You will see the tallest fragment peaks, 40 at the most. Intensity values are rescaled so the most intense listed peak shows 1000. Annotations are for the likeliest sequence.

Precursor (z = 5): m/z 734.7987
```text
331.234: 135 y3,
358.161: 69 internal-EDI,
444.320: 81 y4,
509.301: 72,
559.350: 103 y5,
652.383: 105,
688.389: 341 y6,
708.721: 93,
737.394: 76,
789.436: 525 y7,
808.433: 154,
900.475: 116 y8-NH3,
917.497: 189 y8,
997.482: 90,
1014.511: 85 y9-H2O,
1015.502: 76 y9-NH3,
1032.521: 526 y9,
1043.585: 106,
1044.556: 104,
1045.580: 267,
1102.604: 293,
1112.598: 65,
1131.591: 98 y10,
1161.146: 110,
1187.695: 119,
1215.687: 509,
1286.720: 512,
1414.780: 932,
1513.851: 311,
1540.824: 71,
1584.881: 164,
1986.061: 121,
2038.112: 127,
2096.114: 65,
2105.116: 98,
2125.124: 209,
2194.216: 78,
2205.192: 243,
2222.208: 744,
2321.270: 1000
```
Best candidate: HVTVIGGGLM[Carbamidomethyl]GAGIAQVAAATGHTVVLVDQTEDILAK
Probability correct: 20%
Next best: HVTVIGGGLMGAGIAQVAAATGH[Carbamidomethyl]TVVLVDQTEDILAK (5%); H[Carbamidomethyl]VTVIGGGLMGAGIAQVAAATGHTVVLVDQTEDILAK (5%)

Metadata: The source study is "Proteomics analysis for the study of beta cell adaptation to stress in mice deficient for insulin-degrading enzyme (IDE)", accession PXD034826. The sample was obtained from Mus musculus. Recorded for this sample: strain: NOD; material: pancreatic islets. Protease: trypsin. Note that the instrument was timsTOF. Fragment peaks have been charge-reduced to 1+ wherever their charge could be determined.